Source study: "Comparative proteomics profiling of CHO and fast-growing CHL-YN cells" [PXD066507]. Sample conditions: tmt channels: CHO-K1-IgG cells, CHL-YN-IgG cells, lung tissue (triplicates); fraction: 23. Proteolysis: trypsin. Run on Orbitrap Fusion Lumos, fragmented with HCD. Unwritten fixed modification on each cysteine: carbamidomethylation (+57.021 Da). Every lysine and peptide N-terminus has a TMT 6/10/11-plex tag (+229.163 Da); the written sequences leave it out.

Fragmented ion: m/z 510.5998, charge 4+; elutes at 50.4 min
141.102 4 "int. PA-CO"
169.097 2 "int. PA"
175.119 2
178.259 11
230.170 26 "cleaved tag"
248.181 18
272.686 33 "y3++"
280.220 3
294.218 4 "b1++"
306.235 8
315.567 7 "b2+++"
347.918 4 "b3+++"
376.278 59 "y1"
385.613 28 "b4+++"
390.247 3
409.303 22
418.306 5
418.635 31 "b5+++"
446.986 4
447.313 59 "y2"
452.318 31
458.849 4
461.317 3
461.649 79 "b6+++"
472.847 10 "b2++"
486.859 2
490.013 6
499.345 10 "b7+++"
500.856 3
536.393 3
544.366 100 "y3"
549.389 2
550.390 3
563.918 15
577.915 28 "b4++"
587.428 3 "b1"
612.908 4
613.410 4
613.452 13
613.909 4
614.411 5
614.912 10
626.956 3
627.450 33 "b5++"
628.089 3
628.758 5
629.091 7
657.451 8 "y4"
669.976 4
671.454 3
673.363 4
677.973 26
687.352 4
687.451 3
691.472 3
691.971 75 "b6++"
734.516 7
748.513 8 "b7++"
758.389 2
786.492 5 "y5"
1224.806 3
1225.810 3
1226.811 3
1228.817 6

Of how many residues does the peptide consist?
Residues: 10.

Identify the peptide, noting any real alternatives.
KKPLVELPAK - secure

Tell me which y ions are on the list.
y1, y2, y3, y4 and y5.

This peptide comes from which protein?
Origin recognition complex subunit 6 (Orc6, G3I8H4), residues 201 to 210 (other genes whose proteins hold it: 1).

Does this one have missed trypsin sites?
1, after K1.